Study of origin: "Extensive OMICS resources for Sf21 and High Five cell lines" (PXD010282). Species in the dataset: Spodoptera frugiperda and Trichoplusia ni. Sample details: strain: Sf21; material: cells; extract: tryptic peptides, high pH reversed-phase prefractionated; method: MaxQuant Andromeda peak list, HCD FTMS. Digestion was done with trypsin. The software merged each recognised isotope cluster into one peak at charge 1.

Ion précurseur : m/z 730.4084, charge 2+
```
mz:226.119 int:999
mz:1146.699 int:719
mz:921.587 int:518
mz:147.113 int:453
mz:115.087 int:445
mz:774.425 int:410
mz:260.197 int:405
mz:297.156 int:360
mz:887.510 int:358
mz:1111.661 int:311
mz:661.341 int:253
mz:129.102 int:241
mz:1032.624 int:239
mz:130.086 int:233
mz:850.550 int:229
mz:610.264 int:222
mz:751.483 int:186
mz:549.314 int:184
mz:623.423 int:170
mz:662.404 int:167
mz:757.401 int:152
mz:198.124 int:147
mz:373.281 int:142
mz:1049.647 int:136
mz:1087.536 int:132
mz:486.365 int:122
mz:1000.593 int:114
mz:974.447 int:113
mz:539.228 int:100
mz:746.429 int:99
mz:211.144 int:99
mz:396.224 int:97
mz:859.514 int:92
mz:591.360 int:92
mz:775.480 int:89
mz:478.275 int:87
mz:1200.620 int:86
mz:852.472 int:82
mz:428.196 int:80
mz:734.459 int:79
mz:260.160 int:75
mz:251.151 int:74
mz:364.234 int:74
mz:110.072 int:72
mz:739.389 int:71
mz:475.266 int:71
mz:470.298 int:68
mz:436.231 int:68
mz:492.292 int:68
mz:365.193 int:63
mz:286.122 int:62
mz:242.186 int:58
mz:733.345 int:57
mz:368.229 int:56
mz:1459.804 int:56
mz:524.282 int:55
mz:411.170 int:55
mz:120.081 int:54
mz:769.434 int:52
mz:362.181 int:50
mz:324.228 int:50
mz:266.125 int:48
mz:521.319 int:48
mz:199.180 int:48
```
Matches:
1. C(pyrocam)GLPQAVQHLIIK | 70%
Assigned peaks: 147.113 [y1]; 260.197 [y2]; 373.281 [y3]; 486.365 [y4]; 623.423 [y5]; 751.483 [y6]; 850.550 [y7]; 921.587 [y8]; 1049.647 [y9]; 1146.699 [y10]; 411.170 [b4]; 539.228 [b5]; 610.264 [b6]; 974.447 [b9]; 1087.536 [b10]; 1200.620 [b11]; 129.102 [y1-H2O]; 130.086 [y1-NH3]; 242.186 [y2-H2O]; 734.459 [y6-NH3]; 1032.624 [y9-NH3]; 286.122 [a3]; 1459.804 [prec]; 198.124 [internal PQ-CO]; 211.144 [internal LP]; 226.119 [internal PQ]; 251.151 [internal HL]; 266.125 [internal QH]; 297.156 [internal PQA]; 364.234 [internal HLI]; 365.193 [internal VQH]; 396.224 [internal GLPQ]; 436.231 [internal AVQH]; 478.275 [internal VQHL]; 492.292 [internal QHLI]; 524.282 [internal PQAVQ]; 661.341 [internal PQAVQH]; 110.072 [imm H]